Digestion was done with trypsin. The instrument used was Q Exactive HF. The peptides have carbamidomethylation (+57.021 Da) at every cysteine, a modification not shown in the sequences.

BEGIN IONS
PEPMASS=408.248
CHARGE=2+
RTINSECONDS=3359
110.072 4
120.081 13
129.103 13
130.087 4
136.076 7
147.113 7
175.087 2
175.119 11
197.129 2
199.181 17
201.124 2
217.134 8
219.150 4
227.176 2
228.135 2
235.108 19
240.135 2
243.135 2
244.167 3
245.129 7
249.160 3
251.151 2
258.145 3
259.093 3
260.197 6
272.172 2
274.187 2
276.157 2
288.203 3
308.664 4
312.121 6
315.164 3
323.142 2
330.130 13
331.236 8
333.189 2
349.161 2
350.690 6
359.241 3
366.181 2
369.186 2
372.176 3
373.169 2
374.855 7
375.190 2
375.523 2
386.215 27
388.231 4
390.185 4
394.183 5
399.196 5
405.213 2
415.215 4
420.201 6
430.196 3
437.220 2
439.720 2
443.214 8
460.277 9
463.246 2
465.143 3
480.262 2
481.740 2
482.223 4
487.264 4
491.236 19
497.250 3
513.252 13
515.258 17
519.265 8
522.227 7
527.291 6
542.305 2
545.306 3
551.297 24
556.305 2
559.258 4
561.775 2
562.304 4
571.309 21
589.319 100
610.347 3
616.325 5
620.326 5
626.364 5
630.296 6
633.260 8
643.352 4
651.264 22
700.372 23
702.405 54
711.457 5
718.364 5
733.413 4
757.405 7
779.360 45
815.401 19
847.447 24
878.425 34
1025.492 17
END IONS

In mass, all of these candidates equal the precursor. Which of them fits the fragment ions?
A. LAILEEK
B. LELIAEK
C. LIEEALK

C fits best.

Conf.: almost certain
Ion assignments:
m/z 589.319: y5
m/z 702.405: y6
m/z 571.309: y5-H2O
m/z 199.181: a2
m/z 330.130: EEA internal
m/z 129.103: y1-H2O
m/z 460.277: y4
m/z 331.236: y3
m/z 443.214: IEEA internal
m/z 147.113: y1
m/z 260.197: y2
m/z 312.121: EEA-H2O internal
m/z 130.087: y1-NH3
m/z 372.176: IEE internal
m/z 556.305: b5
m/z 227.176: b2
Probable second peptide in the scan: VPFVKEDMEK [z=3] - b2 197.129, y2 276.157, y4 522.227, y5 651.264, y6 779.360, y7 878.425